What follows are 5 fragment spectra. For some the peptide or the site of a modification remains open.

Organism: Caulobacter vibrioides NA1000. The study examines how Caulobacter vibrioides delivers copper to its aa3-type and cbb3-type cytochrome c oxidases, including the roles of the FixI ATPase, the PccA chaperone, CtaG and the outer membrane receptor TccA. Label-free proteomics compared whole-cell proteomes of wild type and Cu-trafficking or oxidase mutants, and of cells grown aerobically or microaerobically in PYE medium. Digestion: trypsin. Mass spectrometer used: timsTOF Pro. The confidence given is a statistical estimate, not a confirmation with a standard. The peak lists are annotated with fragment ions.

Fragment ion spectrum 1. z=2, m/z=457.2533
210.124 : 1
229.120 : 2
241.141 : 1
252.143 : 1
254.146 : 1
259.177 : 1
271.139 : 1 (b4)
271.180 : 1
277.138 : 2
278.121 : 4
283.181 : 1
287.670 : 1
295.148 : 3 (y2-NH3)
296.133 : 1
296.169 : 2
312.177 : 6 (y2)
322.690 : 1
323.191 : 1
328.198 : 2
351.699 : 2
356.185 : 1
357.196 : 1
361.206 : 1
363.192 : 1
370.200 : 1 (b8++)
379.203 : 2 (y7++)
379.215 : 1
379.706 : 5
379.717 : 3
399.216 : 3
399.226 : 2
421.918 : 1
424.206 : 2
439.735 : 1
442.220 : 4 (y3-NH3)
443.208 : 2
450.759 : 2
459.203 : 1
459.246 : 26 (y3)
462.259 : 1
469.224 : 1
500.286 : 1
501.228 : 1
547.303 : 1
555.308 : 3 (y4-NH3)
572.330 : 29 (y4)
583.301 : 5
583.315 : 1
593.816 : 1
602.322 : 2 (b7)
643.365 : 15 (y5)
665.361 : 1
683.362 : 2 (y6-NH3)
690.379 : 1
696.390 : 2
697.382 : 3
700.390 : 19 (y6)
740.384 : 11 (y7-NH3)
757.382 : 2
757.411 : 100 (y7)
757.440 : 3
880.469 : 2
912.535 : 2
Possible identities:
#1 GVGGALFHR - 99%
Calculated monoisotopic mass: 912.4930 Da; Bonds covered: 7 of 8; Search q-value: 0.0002; Species: Caulobacter vibrioides; Precursor neutral mass: 912.492 Da; Termini: one end was not made by the enzyme

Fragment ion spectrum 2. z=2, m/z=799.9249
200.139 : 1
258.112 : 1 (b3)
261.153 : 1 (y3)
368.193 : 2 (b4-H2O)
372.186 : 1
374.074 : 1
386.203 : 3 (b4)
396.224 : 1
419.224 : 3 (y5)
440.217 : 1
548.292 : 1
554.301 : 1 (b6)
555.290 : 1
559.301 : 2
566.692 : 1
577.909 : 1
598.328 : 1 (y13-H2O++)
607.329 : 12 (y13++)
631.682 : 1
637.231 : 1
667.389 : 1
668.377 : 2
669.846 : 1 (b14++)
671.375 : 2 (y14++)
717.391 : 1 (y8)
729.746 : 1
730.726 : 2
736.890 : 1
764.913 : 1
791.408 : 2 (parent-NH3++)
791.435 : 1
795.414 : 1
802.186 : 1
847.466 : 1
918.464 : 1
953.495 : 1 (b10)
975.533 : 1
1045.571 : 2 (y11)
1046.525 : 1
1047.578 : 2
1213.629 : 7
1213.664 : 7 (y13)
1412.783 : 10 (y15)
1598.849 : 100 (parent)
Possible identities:
#1 ADAKPAAEKAVQSAGGK - 99%
Calculated monoisotopic mass: 1597.8424 Da; Bonds covered: 8 of 16; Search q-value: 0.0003; Species: Caulobacter vibrioides; Precursor neutral mass: 1597.835 Da; Termini: one end was not made by the enzyme

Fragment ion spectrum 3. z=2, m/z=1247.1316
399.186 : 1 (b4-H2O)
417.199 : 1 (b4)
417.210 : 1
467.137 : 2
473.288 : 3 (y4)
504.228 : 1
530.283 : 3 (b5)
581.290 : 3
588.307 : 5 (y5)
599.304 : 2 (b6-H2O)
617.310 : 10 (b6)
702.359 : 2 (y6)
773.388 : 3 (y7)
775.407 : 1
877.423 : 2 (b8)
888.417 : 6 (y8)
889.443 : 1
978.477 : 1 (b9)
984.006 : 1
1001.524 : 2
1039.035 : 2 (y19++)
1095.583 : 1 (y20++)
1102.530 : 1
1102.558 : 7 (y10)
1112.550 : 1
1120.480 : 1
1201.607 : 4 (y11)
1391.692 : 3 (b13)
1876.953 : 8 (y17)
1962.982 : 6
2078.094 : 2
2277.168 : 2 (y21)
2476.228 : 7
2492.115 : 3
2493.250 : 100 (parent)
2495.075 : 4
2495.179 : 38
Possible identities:
#1 TDSLLSPYTSNIVTLDANN(+0.98)NIAR - 80%
#2 TDSLLSPYTSNIVTLDANNN(+0.98)IAR - 15%
#3 TDSLLSPYTSNIVTLDAN(+0.98)NNIAR - 5%
Species: Caulobacter vibrioides; Precursor neutral mass: 2492.249 Da

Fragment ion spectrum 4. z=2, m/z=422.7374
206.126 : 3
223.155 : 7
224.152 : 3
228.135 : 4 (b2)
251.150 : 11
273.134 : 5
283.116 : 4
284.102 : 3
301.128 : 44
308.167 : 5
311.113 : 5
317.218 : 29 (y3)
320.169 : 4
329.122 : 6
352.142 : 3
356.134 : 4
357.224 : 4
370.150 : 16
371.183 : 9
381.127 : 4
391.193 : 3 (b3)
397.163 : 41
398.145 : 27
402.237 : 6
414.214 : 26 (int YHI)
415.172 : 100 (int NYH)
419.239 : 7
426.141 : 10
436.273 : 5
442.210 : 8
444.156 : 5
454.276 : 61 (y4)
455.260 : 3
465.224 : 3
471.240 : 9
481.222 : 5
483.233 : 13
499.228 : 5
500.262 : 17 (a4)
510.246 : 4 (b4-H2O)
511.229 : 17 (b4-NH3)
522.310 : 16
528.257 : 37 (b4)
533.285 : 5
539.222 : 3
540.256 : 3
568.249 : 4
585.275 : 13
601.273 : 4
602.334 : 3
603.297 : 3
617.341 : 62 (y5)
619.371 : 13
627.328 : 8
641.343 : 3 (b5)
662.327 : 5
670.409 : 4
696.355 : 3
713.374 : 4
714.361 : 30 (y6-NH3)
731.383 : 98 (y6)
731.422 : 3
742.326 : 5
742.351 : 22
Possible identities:
#1 INYHIGK - 50%
#2 LNYHIGK - 50%
Precursor neutral mass: 843.460 Da

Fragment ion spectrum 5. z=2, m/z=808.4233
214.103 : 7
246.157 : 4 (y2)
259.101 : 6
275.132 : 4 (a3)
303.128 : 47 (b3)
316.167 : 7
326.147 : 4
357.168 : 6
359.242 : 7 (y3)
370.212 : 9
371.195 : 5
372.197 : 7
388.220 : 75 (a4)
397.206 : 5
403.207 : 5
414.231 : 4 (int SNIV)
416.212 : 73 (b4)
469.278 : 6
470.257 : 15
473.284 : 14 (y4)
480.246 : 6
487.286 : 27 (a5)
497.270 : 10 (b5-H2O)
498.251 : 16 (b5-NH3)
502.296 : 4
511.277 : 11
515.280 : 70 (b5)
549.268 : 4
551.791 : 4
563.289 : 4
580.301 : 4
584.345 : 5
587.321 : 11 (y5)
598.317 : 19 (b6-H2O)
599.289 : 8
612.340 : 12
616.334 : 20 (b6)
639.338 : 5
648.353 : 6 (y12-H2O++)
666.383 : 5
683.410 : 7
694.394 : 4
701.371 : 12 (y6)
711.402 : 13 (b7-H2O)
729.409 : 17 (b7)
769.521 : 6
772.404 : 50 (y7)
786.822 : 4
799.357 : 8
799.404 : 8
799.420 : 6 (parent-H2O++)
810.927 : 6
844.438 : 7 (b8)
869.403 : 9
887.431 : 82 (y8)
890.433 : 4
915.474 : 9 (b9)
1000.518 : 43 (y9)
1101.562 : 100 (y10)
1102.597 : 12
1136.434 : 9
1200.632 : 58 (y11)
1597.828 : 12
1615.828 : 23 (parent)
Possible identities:
#1 TSNIVTLDANNNIAR - 99%
Calculated monoisotopic mass: 1614.8325 Da; Bonds covered: 11 of 14; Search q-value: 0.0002; Species: Caulobacter vibrioides; Precursor neutral mass: 1614.832 Da; Termini: one end was not made by the enzyme